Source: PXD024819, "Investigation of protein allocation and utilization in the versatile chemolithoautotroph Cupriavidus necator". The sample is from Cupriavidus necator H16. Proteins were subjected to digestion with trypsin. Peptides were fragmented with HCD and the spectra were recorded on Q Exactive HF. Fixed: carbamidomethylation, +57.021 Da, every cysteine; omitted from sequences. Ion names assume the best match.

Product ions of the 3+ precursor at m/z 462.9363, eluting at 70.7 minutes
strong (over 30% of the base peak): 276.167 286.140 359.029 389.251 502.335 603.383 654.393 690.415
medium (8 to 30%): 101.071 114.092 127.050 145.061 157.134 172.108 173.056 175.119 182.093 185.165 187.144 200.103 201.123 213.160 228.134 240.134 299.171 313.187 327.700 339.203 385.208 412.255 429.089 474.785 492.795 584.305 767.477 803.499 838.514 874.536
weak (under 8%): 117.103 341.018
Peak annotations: 175.119 -> y(1) +R | 276.167 -> y(2) +T | 389.251 -> y(3) +L | 502.335 -> y(4) +L | 603.383 -> y(5) +T | 690.415 -> y(6) +S | 803.499 -> y(7) +L | 874.536 -> y(8) +A | 173.056 -> b(2) +GD | 286.140 -> b(3) +L | 385.208 -> b(4) +V | 584.305 -> b(6) +QA | 492.795 -> y(9)-H2O++ | 145.061 -> a(2) | 172.108 -> int. QA-CO | 185.165 -> int. LV-CO | 200.103 -> int. QA | 201.123 -> int. LS | 213.160 -> int. LV | 228.134 -> int. VQ | 299.171 -> int. VQA | 313.187 -> int. QAL | 412.255 -> int. LVQA | 101.071 -> imm(Q)
Sequence: GDLVQALSTLLTR
Match probability: 0.99
Formula: C60H107N17O20 | Calculated monoisotopic mass: 1385.7878 Da | Explained intensity: 72% | Backbone bonds with an ion: 11 of 12 | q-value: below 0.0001 | Neutral mass: 1385.787 Da | Order not fixed by the main ion series: G1-D2